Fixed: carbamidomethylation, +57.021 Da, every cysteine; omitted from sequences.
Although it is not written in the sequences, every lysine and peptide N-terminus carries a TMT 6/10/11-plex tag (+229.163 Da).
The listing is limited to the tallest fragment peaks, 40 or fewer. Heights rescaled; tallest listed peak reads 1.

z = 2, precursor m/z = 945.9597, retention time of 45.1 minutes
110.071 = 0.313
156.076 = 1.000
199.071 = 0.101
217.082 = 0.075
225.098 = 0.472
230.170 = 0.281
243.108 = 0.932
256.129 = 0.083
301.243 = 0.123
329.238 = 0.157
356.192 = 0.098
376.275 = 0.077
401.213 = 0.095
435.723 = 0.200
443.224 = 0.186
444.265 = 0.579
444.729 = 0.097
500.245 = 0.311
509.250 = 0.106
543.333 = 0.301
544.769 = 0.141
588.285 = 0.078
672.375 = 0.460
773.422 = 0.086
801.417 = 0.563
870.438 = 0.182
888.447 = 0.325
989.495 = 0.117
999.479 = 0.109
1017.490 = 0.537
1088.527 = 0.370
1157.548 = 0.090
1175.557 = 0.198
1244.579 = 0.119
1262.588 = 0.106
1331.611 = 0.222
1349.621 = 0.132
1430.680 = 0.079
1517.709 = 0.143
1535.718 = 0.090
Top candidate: VDVEESEASSSVSISH
Confidence: 0.99
Modified residues: only the fixed ones
Elemental formula: C75[13C]4H128N19[15N]O33
Precursor error: -0.5 ppm
Explained intensity: 88%
Bond coverage: 15 of 15
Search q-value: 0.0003
Stretches of unproven order: none
Annotation:
110.071 = 0.313 (immonium H)
156.076 = 1.000 (y1+)
199.071 = 0.101 (internal ES-H2O)
217.082 = 0.075 (internal ES)
225.098 = 0.472 (y2-H2O+)
230.170 = 0.281 (whole tag)
243.108 = 0.932 (y2+)
256.129 = 0.083 (?)
301.243 = 0.123 (a1+)
329.238 = 0.157 (b1+)
356.192 = 0.098 (y3+)
376.275 = 0.077 (?)
401.213 = 0.095 (?)
435.723 = 0.200 (?)
443.224 = 0.186 (y4+)
444.265 = 0.579 (b2+)
444.729 = 0.097 (?)
500.245 = 0.311 (?)
509.250 = 0.106 (?)
543.333 = 0.301 (b3+)
544.769 = 0.141 (?)
588.285 = 0.078 (?)
672.375 = 0.460 (b4+)
773.422 = 0.086 (a5+)
801.417 = 0.563 (b5+)
870.438 = 0.182 (b6-H2O+)
888.447 = 0.325 (b6+)
989.495 = 0.117 (a7+)
999.479 = 0.109 (b7-H2O+)
1017.490 = 0.537 (b7+)
1088.527 = 0.370 (b8+)
1157.548 = 0.090 (b9-H2O+)
1175.557 = 0.198 (b9+)
1244.579 = 0.119 (b10-H2O+)
1262.588 = 0.106 (b10+)
1331.611 = 0.222 (b11-H2O+)
1349.621 = 0.132 (b11+)
1430.680 = 0.079 (b12-H2O+)
1517.709 = 0.143 (b13-H2O+)
1535.718 = 0.090 (b13+)

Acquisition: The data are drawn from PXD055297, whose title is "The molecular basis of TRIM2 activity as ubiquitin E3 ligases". The study's record names Homo sapiens and Mus musculus. The sample: method: TMT isobaric labelling, high pH reversed-phase fractionation, nanoLC-MS/MS DDA; fraction: fraction 3. The sample was digested using trypsin. The fragmentation method was HCD.